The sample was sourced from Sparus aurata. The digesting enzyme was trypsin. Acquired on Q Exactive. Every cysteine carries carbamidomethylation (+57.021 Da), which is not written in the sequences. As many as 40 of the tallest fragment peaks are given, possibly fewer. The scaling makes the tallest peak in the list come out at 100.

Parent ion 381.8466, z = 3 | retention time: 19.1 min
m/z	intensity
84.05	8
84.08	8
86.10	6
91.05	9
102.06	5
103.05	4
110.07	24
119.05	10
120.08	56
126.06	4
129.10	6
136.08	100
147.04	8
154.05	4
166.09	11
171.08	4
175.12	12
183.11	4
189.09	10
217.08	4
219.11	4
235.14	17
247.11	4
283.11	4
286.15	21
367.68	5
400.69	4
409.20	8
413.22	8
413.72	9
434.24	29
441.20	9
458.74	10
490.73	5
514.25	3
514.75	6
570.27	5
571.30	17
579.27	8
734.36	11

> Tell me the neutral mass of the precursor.
The m/z less the proton mass (1.00728), all multiplied by 3, is 1142.518 Da.

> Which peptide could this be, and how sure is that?
#1 YVM[+15.9949]YHGTTR: 99%

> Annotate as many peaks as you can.
110.07 = H immonium | 136.08 = Y immonium | 175.12 = y1 | 235.14 = a2 | 247.11 = int. VM[+15.9949] | 286.15 = y5 2+ | 367.68 = y6 2+ | 409.20 = y7-CH4SO 2+ | 434.24 = y4 | 441.20 = y7 2+ | 458.74 = y8-CH4SO 2+ | 490.73 = y8 2+ | 571.30 = y5 | 734.36 = y6

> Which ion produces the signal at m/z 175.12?
At m/z 175.12 the ion is y1, which denotes the last residue (R), charge 1+.

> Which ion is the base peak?
The annotation at m/z 136.08 is Y immonium, which stands for the immonium ion of tyrosine.